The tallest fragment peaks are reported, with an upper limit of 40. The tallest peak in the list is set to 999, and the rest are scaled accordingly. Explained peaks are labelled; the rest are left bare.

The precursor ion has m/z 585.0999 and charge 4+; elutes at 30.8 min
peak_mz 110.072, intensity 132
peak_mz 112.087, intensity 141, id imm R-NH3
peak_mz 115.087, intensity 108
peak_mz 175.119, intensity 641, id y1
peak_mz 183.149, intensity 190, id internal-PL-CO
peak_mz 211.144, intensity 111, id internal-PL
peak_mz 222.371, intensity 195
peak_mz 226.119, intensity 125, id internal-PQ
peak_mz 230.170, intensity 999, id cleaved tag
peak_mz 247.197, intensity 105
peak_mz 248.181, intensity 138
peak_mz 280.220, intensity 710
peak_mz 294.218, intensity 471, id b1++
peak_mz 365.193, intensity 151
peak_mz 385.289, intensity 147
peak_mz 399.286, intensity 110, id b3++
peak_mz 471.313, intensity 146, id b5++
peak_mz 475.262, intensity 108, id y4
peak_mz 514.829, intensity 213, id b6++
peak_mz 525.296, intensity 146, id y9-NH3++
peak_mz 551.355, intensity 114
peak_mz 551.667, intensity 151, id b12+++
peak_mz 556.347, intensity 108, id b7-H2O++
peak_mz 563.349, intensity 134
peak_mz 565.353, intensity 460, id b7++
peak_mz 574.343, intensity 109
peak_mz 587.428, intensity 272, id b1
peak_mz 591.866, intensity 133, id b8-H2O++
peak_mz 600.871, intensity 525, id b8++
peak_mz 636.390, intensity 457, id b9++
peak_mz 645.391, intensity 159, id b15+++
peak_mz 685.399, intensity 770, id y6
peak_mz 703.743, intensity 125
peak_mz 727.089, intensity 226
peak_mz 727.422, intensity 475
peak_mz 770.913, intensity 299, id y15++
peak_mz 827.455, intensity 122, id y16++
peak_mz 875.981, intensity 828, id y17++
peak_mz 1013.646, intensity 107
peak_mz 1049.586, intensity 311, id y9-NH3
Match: (+229.16)-K(+229.16)PLGSSTAAPQRPIATQR
Match confidence: very high, 99%
Intensity explained: 73%
Cleavages seen: 12 of 17
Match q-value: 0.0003
Source protein: Microtubule-associated protein RP/EB family member 1 (Mapre1, Q61166)
Taxon: Mus musculus

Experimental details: This one is from Mus musculus. The sample: strain: C57BL/6J; material: heart left ventricle. Proteins were cut into peptides with trypsin. How were the spectra acquired? On Q Exactive, using HCD.